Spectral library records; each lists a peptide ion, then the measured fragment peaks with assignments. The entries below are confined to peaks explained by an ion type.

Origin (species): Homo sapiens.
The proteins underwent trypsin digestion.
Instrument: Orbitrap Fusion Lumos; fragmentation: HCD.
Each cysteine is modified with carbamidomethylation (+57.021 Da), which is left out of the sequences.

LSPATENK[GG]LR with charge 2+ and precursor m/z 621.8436
141.102 84 int PA-CO
169.097 113 int PA
173.128 74 a2
512.782 196 y8-H2O 2+
521.787 999 y8 2+
565.303 97 y9 2+
644.386 128 y4
773.427 147 y5
874.474 444 y6
945.513 308 y7
1042.564 256 y8
Match confidence: almost certain

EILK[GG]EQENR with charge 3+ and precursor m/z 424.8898
175.119 631 y1
215.139 716 a2
289.162 668 y2
418.206 882 y3
419.215 195 precursor-NH3 3+
529.239 569 y4-NH3
546.265 999 y4
657.299 484 y5-H2O
658.282 266 y5-NH3
675.306 946 y5
917.449 202 y6
Match confidence: almost certain

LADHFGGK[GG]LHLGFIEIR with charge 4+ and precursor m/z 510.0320
175.119 149 y1
288.203 725 y2
324.131 268 int ADH
417.247 209 y3
492.794 139 y8 2+
579.988 588 y14 3+
618.329 299 y15 3+
642.012 793 y16 3+
727.418 708 y12 2+
734.423 999 y6
754.392 309 b13 2+
800.954 738 y13 2+
847.502 499 y7
984.561 207 y8
Match confidence: almost certain